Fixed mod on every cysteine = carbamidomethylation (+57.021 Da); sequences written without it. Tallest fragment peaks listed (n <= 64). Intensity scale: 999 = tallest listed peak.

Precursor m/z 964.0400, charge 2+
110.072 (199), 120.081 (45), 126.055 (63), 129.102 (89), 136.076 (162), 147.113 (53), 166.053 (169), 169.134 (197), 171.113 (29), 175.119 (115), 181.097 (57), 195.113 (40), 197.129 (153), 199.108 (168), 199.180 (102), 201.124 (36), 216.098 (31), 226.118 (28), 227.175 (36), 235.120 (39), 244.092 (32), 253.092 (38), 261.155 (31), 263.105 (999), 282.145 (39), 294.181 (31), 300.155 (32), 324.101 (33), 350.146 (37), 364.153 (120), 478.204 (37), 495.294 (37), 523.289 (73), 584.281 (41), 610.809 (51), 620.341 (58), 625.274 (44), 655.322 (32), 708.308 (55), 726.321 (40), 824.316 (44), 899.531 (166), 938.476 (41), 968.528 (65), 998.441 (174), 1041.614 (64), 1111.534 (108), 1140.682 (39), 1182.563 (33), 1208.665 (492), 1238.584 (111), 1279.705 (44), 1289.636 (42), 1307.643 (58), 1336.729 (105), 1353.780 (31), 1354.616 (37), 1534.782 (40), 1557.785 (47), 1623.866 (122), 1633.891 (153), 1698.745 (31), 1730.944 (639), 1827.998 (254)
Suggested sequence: VPPPSLGAPPDSLSPVQLR (90%)
Modifications: none
Molecular formula: C87H143N23O26
Calculated monoisotopic mass: 1926.0575 Da
Share of listed intensity explained: 38%
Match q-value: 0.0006
Precursor neutral mass: 1926.065 Da
Residues the ladder does not order: P4-L6, P9-D11, S12-L18
Fragment assignments: 169.13 a(2), 175.12 y(1), 197.13 b(2), 226.12 int GAP, 282.15 int PPS, 294.18 b(3), 523.29 int PPSLGA, 899.53 y(8), 1208.67 y(11), 1279.71 y(12), 1336.73 y(13), 1633.89 y(16), 1730.94 y(17), 1828.00 y(18)

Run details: The study's record names Spodoptera frugiperda and Trichoplusia ni. Sample conditions: strain: Sf21; material: cells; extract: tryptic peptides, high pH reversed-phase prefractionated; method: MaxQuant Andromeda peak list, HCD FTMS. Digest: trypsin. The peak lists were processed by MaxQuant, which moves fragments of known charge to their 1+ m/z.